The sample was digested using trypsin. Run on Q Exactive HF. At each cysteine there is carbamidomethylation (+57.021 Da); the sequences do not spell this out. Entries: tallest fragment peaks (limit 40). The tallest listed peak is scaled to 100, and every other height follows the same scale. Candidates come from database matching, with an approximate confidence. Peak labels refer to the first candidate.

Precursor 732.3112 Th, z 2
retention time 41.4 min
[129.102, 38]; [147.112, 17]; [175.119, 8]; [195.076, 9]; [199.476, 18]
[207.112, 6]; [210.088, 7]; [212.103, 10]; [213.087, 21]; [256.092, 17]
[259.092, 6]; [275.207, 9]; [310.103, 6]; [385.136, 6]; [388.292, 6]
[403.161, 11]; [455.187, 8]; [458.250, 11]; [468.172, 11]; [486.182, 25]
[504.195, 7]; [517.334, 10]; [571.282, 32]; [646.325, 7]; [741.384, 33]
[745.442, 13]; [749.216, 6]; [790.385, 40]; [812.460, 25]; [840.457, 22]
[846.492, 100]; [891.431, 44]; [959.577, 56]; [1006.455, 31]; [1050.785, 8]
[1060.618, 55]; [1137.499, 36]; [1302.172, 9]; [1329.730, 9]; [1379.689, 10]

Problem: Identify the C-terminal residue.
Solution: Residue: arginine (R).

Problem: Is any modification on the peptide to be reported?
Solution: No, none.

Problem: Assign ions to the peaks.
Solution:
175.119 y1+
195.076 b2-NH3+
212.103 b2+
310.103 b3-NH3+
458.250 y3+
646.325 y5+
790.385 y7+
891.431 y8+
1006.455 y9+
1137.499 y10+

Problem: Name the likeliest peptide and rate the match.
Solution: NPDMDTGSSTPWR 0.99
Likely also present: DGTETITVEELKK (2+, m/z 731.88): y1+ 147.112, y2+ 275.207, y3+ 388.292, b5+ 504.195, y4+ 517.334, y6+ 745.442, y7+ 846.492, y8+ 959.577, y9+ 1060.618